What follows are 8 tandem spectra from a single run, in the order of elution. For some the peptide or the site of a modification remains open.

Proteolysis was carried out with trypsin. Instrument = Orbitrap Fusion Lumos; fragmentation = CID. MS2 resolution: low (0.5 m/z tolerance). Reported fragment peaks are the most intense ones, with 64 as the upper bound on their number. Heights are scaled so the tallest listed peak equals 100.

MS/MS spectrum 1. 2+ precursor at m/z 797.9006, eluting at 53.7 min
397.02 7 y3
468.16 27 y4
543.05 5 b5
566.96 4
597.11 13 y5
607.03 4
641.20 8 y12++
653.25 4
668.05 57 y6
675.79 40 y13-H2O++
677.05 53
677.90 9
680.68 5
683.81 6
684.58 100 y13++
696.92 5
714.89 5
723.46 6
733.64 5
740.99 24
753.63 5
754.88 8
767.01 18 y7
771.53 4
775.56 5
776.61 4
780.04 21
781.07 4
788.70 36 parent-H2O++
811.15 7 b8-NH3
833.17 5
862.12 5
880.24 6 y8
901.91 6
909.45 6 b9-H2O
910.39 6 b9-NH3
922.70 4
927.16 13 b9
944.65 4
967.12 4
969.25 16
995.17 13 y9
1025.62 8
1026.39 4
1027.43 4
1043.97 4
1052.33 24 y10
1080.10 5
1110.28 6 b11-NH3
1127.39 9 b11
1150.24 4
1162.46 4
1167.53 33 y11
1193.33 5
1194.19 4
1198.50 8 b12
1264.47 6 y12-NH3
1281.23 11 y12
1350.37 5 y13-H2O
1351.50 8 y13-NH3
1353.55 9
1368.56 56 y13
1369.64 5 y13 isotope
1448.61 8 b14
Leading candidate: IISNN[Deamidated]GDLVAEAYSK [near certain]
Elemental formula: C69H111N17O26 | Error: -1.2 ppm | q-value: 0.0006 | Precursor neutral mass: 1593.787 Da | Residues whose order the peaks leave open: Y13-S14

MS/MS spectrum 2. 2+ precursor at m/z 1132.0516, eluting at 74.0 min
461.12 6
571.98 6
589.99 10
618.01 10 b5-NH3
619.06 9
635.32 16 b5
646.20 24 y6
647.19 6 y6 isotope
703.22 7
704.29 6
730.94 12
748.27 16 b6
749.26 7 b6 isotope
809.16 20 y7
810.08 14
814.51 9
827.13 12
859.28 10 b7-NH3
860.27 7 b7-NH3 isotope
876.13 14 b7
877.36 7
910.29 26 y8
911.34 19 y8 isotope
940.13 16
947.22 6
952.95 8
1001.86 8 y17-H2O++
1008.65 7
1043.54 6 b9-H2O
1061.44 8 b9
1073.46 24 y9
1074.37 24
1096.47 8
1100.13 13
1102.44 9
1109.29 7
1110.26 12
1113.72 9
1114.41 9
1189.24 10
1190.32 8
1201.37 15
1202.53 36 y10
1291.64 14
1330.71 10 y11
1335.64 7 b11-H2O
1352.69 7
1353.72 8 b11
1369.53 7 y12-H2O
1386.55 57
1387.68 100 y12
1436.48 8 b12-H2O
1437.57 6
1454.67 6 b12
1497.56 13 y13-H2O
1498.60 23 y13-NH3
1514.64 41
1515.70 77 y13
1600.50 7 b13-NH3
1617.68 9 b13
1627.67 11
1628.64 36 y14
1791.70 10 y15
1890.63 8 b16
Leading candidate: LEDNYIQGQQ[Deamidated]YTYSGEILK [very likely]
Elemental formula: C101H151N23O36 | Error: +8.6 ppm | Precursor neutral mass: 2262.089 Da | Residues whose order the peaks leave open: L1-N4, S14-E16, I17-K19

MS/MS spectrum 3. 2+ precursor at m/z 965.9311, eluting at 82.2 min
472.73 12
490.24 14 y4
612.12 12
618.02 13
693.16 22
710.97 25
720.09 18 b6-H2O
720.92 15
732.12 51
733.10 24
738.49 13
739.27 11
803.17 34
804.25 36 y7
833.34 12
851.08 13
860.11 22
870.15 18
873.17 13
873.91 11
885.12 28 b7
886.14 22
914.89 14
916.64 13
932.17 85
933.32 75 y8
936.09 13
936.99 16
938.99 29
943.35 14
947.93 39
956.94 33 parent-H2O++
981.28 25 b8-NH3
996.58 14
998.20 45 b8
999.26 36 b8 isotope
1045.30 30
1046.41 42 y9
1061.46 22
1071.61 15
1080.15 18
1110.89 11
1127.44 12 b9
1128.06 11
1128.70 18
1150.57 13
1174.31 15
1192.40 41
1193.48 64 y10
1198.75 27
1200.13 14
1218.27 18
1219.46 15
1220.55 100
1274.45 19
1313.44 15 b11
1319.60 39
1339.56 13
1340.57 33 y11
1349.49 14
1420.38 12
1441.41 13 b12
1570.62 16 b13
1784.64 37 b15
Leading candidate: DMQDTFFIEAN[Deamidated]QEDVK [toss-up]; alternatively DMQDTFFIEANQEDVK selected as M+1 [long shot]
Precursor neutral mass: 1929.848 Da

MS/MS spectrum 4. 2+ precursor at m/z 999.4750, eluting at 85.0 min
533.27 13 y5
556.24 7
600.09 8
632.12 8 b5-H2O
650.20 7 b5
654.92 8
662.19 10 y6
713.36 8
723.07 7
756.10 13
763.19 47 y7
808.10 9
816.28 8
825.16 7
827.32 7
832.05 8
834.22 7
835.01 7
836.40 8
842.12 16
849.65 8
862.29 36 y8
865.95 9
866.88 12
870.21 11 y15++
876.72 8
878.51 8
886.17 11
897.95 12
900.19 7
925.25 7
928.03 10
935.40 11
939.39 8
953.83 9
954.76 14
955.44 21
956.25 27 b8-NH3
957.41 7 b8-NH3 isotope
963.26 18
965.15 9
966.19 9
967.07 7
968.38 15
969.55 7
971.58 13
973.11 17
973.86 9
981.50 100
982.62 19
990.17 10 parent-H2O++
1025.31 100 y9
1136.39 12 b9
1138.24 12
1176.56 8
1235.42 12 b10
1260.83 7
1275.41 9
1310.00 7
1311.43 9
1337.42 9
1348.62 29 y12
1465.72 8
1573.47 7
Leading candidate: EEYNNPLIYVTEN[Deamidated]GVSR [very likely]
Elemental formula: C87H132N22O32 | Error: -1.2 ppm | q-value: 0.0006 | Precursor neutral mass: 1996.935 Da | Residues whose order the peaks leave open: Y3-N5, P6-I8, N13-R17

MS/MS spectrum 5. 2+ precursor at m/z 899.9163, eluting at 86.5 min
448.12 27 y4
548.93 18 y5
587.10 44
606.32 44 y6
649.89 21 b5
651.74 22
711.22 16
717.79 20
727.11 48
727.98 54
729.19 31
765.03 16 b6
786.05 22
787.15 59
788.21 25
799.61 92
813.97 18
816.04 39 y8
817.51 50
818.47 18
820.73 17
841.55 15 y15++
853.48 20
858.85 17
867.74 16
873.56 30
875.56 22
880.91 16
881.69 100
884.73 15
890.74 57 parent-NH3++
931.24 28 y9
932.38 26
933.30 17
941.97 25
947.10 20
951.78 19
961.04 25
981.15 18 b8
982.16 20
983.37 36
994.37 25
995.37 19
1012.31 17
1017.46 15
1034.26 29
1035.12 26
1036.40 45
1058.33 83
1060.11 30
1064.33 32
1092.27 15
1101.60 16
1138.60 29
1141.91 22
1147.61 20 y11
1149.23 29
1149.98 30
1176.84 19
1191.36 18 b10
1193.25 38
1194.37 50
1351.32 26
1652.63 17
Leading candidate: DYEELDTDPIGTGPFK selected as M+2 [near certain]
Elemental formula: C80H117N17O30 | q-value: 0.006 | Precursor neutral mass: 1797.818 Da (M+2 peak) | Residues whose order the peaks leave open: Y2-L5, P9-I10, G13-K16

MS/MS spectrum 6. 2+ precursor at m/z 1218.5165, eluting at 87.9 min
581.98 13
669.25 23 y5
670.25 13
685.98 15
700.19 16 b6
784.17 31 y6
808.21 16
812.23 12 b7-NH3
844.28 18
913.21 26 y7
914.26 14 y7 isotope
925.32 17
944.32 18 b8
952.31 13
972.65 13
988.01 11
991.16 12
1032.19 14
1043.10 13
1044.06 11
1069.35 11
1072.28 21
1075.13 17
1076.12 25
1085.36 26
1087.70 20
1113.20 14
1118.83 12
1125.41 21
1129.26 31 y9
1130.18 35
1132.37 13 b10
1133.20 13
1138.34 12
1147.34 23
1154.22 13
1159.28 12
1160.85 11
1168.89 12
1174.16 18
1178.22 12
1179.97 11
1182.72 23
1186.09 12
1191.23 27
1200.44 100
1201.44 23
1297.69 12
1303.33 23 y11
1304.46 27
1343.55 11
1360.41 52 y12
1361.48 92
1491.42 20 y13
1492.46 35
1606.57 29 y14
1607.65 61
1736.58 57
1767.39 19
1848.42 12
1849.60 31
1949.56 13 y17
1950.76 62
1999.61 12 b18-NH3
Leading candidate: DQEITLEDMGSSSEEDSYIMR selected as M+1 [near certain]
Elemental formula: C98H155N25O43S2 | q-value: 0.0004 | Precursor neutral mass: 2435.018 Da (M+1 peak) | Residues whose order the peaks leave open: D1-I4, T5-L6, S13-E14, S17-R21

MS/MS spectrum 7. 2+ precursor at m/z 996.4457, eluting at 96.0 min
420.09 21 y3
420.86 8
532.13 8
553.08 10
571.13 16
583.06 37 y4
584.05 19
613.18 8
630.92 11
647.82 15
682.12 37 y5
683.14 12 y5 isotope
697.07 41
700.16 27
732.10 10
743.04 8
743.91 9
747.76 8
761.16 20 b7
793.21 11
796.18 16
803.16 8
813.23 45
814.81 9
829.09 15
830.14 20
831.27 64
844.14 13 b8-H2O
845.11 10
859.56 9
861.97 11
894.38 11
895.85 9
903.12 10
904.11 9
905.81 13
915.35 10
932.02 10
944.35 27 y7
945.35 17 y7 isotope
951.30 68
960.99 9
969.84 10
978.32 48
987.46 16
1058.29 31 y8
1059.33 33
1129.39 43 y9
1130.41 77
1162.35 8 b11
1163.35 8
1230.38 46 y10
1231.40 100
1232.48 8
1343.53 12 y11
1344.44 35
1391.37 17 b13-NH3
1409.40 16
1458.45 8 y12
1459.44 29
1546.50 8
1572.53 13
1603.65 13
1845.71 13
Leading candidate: WSDGSDLTANDFVYSWK selected as M+1 [likely]; alternatively WSDGSDLTAN[Deamidated]DFVYSWK [long shot]
Precursor neutral mass: 1990.877 Da (M+1 peak)

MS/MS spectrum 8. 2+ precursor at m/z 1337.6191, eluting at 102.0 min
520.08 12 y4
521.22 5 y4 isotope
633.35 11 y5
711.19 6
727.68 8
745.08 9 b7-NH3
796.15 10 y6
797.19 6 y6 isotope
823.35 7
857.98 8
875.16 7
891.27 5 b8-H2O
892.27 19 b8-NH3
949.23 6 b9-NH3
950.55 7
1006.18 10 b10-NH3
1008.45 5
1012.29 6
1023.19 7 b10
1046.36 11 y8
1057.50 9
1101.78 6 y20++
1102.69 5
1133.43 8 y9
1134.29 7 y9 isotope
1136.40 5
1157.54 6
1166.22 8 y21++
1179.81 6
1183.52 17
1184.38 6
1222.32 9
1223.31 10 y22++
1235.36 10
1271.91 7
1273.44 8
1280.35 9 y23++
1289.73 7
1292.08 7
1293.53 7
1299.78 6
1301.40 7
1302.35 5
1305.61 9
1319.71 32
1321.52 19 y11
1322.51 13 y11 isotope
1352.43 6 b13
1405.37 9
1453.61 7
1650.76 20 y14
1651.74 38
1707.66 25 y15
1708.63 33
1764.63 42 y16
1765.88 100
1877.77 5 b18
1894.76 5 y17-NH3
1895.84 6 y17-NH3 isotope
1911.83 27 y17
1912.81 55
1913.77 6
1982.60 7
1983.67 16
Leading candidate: NNNQYGAFGGPTMSTSSYYLYPLK selected as M+1 [near certain]
Elemental formula: C121H173N29O38S | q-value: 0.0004 | Precursor neutral mass: 2673.224 Da (M+1 peak) | Residues whose order the peaks leave open: Y5-A7, P11-M13, S14-T15, S17-Y18, Y21-K24